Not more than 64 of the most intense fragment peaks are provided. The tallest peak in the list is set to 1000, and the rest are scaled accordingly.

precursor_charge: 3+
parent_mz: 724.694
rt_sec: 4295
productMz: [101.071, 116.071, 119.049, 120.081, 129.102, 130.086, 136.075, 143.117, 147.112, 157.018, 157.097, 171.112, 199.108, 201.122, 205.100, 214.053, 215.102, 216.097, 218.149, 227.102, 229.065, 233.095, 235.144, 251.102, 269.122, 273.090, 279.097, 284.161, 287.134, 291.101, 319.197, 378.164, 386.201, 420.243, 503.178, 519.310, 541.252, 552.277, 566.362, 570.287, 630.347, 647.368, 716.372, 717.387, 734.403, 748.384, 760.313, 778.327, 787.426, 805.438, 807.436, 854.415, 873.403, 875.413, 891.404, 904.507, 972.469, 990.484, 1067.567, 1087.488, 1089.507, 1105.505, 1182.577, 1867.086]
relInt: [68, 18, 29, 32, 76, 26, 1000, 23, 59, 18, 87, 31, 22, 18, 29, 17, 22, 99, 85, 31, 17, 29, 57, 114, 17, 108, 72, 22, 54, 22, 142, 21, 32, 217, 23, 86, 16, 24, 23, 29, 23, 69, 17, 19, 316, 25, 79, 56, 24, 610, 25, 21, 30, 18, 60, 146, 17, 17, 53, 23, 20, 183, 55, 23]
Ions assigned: 136.075 -> immonium Y, 805.438 -> y8, 734.403 -> y7, 420.243 -> y4, 1105.505 -> b9, 904.507 -> y9, 319.197 -> y3, 251.102 -> internal DY-CO, 273.090 -> b2-H2O, 216.097 -> internal SQ, 519.310 -> y5, 218.149 -> y2, 760.313 -> b6-H2O, 129.102 -> y1-H2O, 279.097 -> internal DY, 647.368 -> y6, 101.071 -> immonium Q, 891.404 -> b7, 147.112 -> y1, 778.327 -> b6, 287.134 -> internal ASQ, 1067.567 -> y10, 386.201 -> internal VASQ, 171.112 -> internal VA, 227.102 -> b2-CH4SO, 873.403 -> b7-H2O, 130.086 -> y1-NH3, 787.426 -> y8-H2O, 503.178 -> b4-H2O, 630.347 -> y6-NH3, 143.117 -> internal VA-CO, 1087.488 -> b9-H2O, 291.101 -> b2, 215.102 -> internal VD, 378.164 -> internal VDY, 201.122 -> y2-NH3, 116.071 -> a1, 269.122 -> internal ASQ-H2O, 990.484 -> b8, 972.469 -> b8-H2O
Likeliest peptide: (+42.01)-TM(+15.99)TEKEIVDYVASQVTTAK - 90%
Calculated monoisotopic mass: 2171.0668 Da; Explained intensity: 86%; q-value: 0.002

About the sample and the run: The peptides come from proteins digested with trypsin. Acquired on Q Exactive with HCD.